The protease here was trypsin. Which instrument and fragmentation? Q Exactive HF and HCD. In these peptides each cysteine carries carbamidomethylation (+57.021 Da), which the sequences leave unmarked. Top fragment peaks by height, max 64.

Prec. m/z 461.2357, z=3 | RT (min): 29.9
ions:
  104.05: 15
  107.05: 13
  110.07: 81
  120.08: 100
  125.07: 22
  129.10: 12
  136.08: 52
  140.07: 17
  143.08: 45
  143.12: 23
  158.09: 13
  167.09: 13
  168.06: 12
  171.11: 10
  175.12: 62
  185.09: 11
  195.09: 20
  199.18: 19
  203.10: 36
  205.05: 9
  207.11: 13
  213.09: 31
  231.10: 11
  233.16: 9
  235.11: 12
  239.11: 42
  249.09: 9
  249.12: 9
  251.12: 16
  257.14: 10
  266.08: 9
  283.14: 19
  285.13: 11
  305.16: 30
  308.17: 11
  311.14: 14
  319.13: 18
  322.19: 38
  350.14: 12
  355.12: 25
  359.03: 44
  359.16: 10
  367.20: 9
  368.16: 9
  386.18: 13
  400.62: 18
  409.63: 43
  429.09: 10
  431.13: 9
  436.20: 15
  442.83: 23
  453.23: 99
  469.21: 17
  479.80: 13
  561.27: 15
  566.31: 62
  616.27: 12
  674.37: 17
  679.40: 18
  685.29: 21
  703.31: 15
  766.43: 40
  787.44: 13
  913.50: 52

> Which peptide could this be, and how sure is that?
{"TETHFSLLMFR": "near certain, 98%"}

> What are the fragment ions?
m/z 104.05: Imm-M
m/z 110.07: Imm-H
m/z 120.08: Imm-F
m/z 158.09: y(1)-NH3
m/z 175.12: y(1)
m/z 203.10: a(2)
m/z 231.10: b(2)
m/z 235.11: b(4)++
m/z 239.11: internal TH
m/z 257.14: internal HF-CO
m/z 285.13: internal HF
m/z 305.16: y(2)-NH3
m/z 322.19: y(2)
m/z 350.14: internal ETH-H2O
m/z 368.16: internal ETH
m/z 386.18: internal THF
m/z 436.20: y(3)-NH3
m/z 453.23: y(3)
m/z 469.21: b(4)
m/z 566.31: y(4)
m/z 616.27: b(5)
m/z 679.40: y(5)
m/z 685.29: b(6)-H2O
m/z 703.31: b(6)
m/z 766.43: y(6)
m/z 913.50: y(7)